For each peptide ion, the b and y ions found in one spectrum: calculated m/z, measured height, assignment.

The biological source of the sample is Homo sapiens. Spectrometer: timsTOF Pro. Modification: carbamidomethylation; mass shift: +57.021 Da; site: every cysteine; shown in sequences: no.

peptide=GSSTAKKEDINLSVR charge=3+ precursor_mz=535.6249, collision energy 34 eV
- 361.2194 (100) "y3"
- 474.3035 (80) "y4"
- 588.3464 (48) "y5"
- 601.3486 (64) "y10^2+"
- 622.8277 (63) "b12^2+"
- 660.3675 (30) "b7"
- 701.4304 (68) "y6"
- 816.4574 (78) "y7"
- 904.4371 (37) "b9"
- 945.5000 (46) "y8"
- 1073.5950 (23) "y9"

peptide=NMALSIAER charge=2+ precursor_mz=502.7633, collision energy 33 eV
- 375.1987 (100) "y3"
- 575.3148 (47) "y5"
- 688.3988 (32) "y6"
- 759.4359 (46) "y7"
- 890.4764 (46) "y8"

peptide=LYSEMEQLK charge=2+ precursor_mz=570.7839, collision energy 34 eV
- 260.1969 (91) "y2"
- 277.1547 (100) "b2"
- 388.2554 (36) "y3"
- 517.2980 (43) "y4"
- 648.3385 (54) "y5"
- 777.3811 (8) "y6"
- 864.4131 (96) "y7"
- 1027.4764 (45) "y8"

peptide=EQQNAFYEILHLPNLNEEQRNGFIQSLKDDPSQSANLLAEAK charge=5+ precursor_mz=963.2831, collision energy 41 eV
- 386.1670 (24) "b3"
- 418.2296 (81) "y4"
- 500.2100 (19) "b4"
- 531.3137 (46) "y5"
- 566.3038 (52) "y11^2+"
- 571.2471 (85) "b5"
- 614.8303 (80) "y12^2+"
- 644.3978 (86) "y6"
- 743.8699 (100) "b12^2+"
- 758.4407 (82) "y7"
- 829.4778 (53) "y8"
- 916.5098 (55) "y9"
- 1010.4214 (7) "b8"
- 1027.5026 (75) "b17^2+"
- 1116.5790 (19) "y21^2+"
- 1228.6532 (90) "y12"
- 1234.1036 (66) "b20^2+"

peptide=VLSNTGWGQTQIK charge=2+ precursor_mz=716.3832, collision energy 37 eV
- 489.3031 (45) "y4"
- 515.2824 (85) "b5"
- 572.3038 (61) "b6"
- 617.3617 (100) "y5"
- 674.3832 (78) "y6"
- 860.4625 (95) "y7"
- 917.4839 (56) "y8"
- 1018.5316 (73) "y9"
- 1132.5746 (54) "y10"
- 1219.6066 (70) "y11"

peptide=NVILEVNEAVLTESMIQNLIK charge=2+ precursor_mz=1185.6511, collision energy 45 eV
- 327.2027 (79) "b3"
- 440.2867 (63) "b4"
- 487.3239 (85) "y4"
- 569.3293 (100) "b5"
- 615.3824 (67) "y5"
- 668.3978 (88) "b6"
- 728.4665 (55) "y6"
- 782.4407 (44) "b7"
- 859.5070 (54) "y7"
- 911.4833 (69) "b8"
- 946.5390 (53) "y8"
- 982.5204 (56) "b9"
- 1075.5817 (56) "y9"
- 1081.5887 (89) "b10"
- 1176.6293 (58) "y10"
- 1194.6729 (90) "b11"
- 1289.7134 (55) "y11"
- 1295.7206 (22) "b12"
- 1388.7817 (43) "y12"
- 1424.7632 (80) "b13"
- 1459.8188 (65) "y13"
- 1702.9044 (65) "y15"